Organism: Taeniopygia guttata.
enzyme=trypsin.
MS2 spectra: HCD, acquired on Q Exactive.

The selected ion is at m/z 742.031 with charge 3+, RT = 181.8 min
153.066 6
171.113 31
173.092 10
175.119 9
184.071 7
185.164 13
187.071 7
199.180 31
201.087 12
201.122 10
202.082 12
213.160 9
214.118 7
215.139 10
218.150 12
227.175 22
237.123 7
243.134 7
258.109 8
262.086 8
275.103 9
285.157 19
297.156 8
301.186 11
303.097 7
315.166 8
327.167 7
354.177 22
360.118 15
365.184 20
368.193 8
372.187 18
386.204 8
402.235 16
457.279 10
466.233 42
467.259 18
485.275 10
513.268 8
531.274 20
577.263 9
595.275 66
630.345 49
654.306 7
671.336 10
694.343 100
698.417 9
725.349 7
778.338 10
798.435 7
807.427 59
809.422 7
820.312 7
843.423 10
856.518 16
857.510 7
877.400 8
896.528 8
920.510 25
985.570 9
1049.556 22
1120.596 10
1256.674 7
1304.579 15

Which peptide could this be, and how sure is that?
AVNSLGEATC(cam)TAELLVETM(ox)AK, probability 99%

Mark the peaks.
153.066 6 unknown
171.113 31 b2
173.092 10 int AT
175.119 9 unknown
184.071 7 int NS-H2O
185.164 13 int LV-CO
187.071 7 int GE
199.180 31 int LL-CO
201.087 12 int EA
201.122 10 y2-NH3
202.082 12 int NS
213.160 9 int LV
214.118 7 int VN
215.139 10 int EL-CO
218.150 12 y2
227.175 22 int LL
237.123 7 unknown
243.134 7 int EL
258.109 8 int GEA
262.086 8 int TC(cam)
275.103 9 unknown
285.157 19 b3
297.156 8 int NSL-H2O
301.186 11 y3-CH4SO
303.097 7 unknown
315.166 8 int NSL
327.167 7 unknown
354.177 22 b4-H2O
360.118 15 unknown
365.184 20 y3
368.193 8 unknown
372.187 18 b4
386.204 8 unknown
402.235 16 y4-CH4SO
457.279 10 a5
466.233 42 y4
467.259 18 b5-H2O
485.275 10 b5
513.268 8 unknown
531.274 20 y5-CH4SO
577.263 9 y5-H2O
595.275 66 y5
630.345 49 y6-CH4SO
654.306 7 b7-NH3
671.336 10 b7
694.343 100 y6
698.417 9 unknown
725.349 7 b8-NH3
778.338 10 unknown
798.435 7 unknown
807.427 59 y7
809.422 7 unknown
820.312 7 unknown
843.423 10 b9
856.518 16 y8-CH4SO
857.510 7 unknown
877.400 8 unknown
896.528 8 unknown
920.510 25 y8
985.570 9 unknown
1049.556 22 y9
1120.596 10 y10
1256.674 7 unknown
1304.579 15 b13

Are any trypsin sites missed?
No missed sites.

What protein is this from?
Myosin light chain kinase, smooth muscle (MYLK, H0Z1F4), residues 1914 to 1934.

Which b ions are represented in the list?
b2, b3, b4, b5, b7, b9 and b13.